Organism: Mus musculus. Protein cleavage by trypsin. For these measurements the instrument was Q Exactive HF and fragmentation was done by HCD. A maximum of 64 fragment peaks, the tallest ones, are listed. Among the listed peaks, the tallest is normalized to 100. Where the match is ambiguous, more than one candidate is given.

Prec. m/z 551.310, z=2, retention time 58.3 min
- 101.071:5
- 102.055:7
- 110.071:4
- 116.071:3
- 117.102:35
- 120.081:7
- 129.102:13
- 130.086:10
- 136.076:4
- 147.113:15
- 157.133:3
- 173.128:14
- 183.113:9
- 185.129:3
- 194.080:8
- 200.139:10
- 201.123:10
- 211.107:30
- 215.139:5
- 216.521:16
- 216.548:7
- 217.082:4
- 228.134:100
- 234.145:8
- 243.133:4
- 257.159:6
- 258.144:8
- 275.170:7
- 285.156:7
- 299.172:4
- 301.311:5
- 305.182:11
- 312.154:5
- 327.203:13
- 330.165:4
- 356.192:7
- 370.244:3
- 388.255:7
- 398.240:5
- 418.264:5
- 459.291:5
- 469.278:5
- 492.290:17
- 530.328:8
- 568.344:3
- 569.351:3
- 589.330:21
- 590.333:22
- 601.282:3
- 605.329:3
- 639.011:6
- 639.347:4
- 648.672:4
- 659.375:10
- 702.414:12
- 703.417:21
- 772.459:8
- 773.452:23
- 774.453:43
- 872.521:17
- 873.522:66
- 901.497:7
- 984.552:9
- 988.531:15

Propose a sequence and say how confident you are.
ISELEAALQK
How sure: 0.99
Also possible: -

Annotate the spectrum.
[(988.531, "y9"), (147.113, "y1"), (173.128, "a2"), (129.102, "y1-H2O"), (201.123, "b2"), (130.086, "y1-NH3"), (659.375, "y6"), (183.113, "b2-H2O"), (772.459, "y7"), (530.328, "y5"), (258.144, "y2-NH3"), (275.170, "y2"), (901.497, "y8"), (102.055, "immonium E"), (388.255, "y3"), (257.159, "y5-NH3++"), (312.154, "b3-H2O"), (459.291, "y4"), (101.071, "immonium Q"), (330.165, "b3"), (370.244, "y3-H2O")]
Probably co-isolated: VQVALGNIASK/2 at m/z 550.33, with b2 228.134, y2 234.145, y3 305.182, b3 327.203, b4 398.240, y4 418.264, b6 568.344, y6 589.330, y7 702.414, y8 773.452, y9 872.521